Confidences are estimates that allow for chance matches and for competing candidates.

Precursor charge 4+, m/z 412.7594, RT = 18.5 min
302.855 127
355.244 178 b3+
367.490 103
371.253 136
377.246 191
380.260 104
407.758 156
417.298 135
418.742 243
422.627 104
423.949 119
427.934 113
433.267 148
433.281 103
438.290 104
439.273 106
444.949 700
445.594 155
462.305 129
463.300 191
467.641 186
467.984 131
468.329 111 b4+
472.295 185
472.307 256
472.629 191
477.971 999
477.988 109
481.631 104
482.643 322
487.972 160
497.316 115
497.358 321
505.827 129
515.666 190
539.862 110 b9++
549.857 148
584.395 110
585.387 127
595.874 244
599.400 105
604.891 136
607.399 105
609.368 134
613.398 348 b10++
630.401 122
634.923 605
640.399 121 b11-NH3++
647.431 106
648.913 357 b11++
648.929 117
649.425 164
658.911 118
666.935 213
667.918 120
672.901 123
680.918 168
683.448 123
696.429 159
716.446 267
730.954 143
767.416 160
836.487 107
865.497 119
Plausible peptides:
1) VVRLKPTRKFAYLG, highly likely
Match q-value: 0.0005
Observed mass: 1647.008 Da
Residues whose order the peaks leave open: V1-R3, K5-K9, Y12-G14

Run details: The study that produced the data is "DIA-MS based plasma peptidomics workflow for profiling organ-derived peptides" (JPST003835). The sample was obtained from Mus musculus. The study builds a DIA-MS peptidomics workflow for mouse plasma, using organ-derived peptides to make empirical spectral libraries. Peptide extracts from plasma and eleven organs were acquired by DDA and DIA, used to build libraries, and then applied to plasma DIA data. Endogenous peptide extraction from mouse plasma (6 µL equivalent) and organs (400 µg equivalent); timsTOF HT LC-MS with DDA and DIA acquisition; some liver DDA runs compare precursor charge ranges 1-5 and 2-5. Protease digestion: not performed. The data come from timsTOF HT.